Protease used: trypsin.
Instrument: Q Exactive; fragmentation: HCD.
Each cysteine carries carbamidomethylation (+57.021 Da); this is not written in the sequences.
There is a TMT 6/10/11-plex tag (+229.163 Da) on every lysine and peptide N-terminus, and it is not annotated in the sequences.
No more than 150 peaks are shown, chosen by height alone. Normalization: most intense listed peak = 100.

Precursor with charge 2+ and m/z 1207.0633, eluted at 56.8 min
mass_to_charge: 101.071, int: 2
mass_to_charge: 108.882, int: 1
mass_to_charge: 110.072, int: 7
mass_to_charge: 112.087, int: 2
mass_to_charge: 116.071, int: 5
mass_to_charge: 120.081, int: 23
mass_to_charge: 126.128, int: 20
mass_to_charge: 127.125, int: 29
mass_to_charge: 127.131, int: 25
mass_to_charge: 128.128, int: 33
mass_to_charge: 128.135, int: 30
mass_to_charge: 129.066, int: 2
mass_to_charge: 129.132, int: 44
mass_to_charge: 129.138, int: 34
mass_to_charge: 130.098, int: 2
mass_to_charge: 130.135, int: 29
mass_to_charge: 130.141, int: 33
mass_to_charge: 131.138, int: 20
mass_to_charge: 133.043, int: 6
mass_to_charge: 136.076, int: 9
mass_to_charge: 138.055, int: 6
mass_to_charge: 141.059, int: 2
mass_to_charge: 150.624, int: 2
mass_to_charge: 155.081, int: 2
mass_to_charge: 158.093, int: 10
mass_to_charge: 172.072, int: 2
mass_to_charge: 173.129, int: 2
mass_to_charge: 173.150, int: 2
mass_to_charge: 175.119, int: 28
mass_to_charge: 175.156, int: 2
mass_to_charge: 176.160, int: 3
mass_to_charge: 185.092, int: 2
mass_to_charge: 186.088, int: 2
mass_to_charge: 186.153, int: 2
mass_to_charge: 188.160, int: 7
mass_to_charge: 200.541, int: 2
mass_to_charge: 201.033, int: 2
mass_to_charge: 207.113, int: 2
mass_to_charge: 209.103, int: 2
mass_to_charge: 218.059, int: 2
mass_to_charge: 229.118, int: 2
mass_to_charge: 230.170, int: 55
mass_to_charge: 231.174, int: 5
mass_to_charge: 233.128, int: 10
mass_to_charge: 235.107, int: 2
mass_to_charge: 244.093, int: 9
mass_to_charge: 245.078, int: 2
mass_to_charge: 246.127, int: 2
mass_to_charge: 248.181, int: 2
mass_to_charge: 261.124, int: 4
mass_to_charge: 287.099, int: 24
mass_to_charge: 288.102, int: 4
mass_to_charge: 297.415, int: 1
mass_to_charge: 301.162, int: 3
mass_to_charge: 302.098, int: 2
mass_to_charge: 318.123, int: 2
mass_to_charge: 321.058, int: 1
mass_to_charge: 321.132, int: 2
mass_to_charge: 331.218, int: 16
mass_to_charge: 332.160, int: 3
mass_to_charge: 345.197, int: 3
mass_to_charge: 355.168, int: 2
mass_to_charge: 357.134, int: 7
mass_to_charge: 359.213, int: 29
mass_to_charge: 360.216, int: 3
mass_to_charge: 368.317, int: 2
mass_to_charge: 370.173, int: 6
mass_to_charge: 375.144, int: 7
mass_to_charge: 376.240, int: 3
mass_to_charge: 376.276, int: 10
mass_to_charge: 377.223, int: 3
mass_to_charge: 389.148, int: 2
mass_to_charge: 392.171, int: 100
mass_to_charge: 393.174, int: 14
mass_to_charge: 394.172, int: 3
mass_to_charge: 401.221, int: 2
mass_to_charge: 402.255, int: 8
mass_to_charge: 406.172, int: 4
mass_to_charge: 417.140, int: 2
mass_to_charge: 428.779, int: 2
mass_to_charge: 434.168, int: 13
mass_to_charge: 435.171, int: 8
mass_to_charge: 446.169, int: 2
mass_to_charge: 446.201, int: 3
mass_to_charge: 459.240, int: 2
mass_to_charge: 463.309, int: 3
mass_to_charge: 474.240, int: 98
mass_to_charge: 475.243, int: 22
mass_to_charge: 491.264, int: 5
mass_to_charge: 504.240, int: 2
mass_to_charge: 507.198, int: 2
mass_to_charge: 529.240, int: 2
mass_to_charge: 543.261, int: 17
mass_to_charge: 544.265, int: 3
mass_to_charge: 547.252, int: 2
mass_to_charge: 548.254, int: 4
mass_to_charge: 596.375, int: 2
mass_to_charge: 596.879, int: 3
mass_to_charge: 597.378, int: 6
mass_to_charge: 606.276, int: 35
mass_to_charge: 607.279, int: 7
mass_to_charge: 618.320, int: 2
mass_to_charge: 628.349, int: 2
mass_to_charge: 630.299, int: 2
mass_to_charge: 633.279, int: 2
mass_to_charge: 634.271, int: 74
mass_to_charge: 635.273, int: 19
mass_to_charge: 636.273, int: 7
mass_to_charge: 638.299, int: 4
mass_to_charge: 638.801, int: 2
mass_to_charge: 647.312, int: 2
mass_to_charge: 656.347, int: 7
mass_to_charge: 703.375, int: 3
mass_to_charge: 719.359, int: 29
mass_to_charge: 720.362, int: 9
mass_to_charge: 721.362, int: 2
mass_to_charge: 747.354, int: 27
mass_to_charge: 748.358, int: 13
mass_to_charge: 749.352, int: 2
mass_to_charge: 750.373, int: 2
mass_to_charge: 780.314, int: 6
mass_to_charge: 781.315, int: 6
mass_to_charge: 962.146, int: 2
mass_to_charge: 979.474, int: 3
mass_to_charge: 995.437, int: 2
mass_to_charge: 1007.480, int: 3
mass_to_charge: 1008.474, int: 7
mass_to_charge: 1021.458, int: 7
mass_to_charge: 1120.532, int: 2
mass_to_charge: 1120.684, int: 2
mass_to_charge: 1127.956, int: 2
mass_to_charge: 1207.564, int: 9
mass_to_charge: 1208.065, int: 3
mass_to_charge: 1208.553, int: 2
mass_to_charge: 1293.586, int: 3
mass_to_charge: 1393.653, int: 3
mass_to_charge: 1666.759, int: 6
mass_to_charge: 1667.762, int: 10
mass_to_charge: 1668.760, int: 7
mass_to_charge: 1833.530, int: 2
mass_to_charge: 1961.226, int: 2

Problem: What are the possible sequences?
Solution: EDCLPYANTVLQCLDGCR (99%)

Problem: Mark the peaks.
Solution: 101.071 is imm(Q); 112.087 is imm(R-NH3); 126.128 is reporter ion; 127.125 is reporter ion; 127.131 is reporter ion; 128.128 is reporter ion; 128.135 is reporter ion; 129.132 is reporter ion; 129.138 is reporter ion; 130.135 is reporter ion; 130.141 is reporter ion; 131.138 is reporter ion; 133.043 is imm(C(cam)); 136.076 is imm(Y); 158.093 is y1-NH3; 175.119 is y1; 186.088 is internal AN; 207.113 is internal YA-CO; 218.059 is internal GC; 229.118 is internal LD; 230.170 is whole tag; 231.174 is whole tag 13C; 233.128 is internal PY-CO; 235.107 is internal YA; 261.124 is internal PY; 318.123 is y2-NH3; 331.218 is a1; 332.160 is internal PYA; 359.213 is b1; 360.216 is b1 13C; 375.144 is y3-NH3; 389.148 is internal DCL; 392.171 is y3; 393.174 is y3 13C; 446.169 is internal CLDG; 446.201 is internal PYAN; 474.240 is b2; 475.243 is b2 13C; 507.198 is y4; 547.252 is internal PYANT; 606.276 is a3; 607.279 is a3 13C; 634.271 is b3; 635.273 is b3 13C; 636.273 is b3 13C2; 719.359 is a4; 720.362 is a4 13C; 721.362 is a4 13C2; 747.354 is b4; 748.358 is b4 13C; 780.314 is y6; 781.315 is y6 13C; 979.474 is a6; 1007.480 is b6; 1021.458 is y8; 1120.532 is y9; 1666.759 is y14; 1667.762 is y14 13C; 1668.760 is y14 13C2

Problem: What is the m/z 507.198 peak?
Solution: Peak m/z 507.198 -> y4: the last 4 residues (DGCR), charge 1+.

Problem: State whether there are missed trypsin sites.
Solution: No missed sites.

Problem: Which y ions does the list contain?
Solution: y1, y3, y4, y6, y8, y9 and y14.